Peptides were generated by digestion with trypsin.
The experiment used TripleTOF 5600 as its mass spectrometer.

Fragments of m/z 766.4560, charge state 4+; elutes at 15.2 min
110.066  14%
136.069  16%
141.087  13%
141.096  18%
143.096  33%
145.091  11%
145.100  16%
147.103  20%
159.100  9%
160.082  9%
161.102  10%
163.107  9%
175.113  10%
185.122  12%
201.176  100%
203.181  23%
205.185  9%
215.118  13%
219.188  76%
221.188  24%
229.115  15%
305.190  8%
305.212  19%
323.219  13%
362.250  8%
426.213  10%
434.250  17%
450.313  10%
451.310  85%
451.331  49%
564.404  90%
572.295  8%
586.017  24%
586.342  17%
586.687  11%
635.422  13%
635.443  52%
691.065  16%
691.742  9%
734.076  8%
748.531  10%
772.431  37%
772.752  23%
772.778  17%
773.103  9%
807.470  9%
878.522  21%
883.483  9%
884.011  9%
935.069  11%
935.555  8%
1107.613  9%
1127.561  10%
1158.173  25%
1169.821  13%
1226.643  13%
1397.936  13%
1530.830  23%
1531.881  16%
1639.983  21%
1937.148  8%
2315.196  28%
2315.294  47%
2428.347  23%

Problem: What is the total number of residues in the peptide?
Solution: 16 residues long.

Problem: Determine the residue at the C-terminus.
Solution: K, lysine.

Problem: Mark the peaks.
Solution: tag ion at 305.212; y1 at 451.310; y2 at 564.404; b7+++ at 586.017; y3 at 635.443; b10+++ at 691.065; b11+++ at 734.076; y4 at 748.531; b12+++ at 772.431; b7++ at 878.522; b8++ at 935.069; y7 at 1107.613; b2 at 1169.821; b4 at 1397.936; b12 at 2315.294; b13 at 2428.347

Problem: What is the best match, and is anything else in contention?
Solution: (itraq8)-K(itraq8)K(itraq8)VENEDLSDEDLALK(itraq8)
Assignment confidence: 99%

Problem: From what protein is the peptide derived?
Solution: 26S proteasome non-ATPase regulatory subunit 2 homolog (Ahy_A03g015199, A0A445E060), residues 29 to 44.